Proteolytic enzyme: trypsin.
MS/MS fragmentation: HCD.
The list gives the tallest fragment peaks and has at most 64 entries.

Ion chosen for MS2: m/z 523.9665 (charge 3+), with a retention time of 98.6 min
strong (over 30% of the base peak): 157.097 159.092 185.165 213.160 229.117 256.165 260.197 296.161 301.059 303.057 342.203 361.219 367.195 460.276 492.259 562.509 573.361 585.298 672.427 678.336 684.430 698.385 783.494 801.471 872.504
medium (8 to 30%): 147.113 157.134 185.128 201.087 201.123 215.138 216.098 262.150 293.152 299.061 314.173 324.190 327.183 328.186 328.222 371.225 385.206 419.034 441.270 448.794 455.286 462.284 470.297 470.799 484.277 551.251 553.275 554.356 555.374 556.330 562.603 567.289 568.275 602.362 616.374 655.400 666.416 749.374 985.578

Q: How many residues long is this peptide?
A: It contains 15 residues.

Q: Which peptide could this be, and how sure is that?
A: LASQANIAQ(deam)VLAELK (confidence 99%)

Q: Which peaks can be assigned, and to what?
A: y1 (147.113); a2 (157.134); b2 (185.128); y2 (260.197); int IAQ(deam) (314.173); int Q(deam)VL (342.203); y3-H2O (371.225); y4 (460.276); y5-NH3 (556.330); b6-H2O (567.289); b6-NH3 (568.275); y5 (573.361); b6 (585.298); y6-NH3 (655.400); y6 (672.427); b7 (698.385); y7 (801.471); y8 (872.504)

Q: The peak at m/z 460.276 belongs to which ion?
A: The peak at m/z 460.276 is the ion y4, which here means the last 4 residues (AELK), charge 1+.

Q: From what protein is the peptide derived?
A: AP-1 complex subunit beta-1 (AP1B1, Q10567), residues 345 to 359; the same sequence is also encoded elsewhere (other genes: 1).

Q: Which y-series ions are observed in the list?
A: y1, y2, y4, y5, y6, y7 and y8.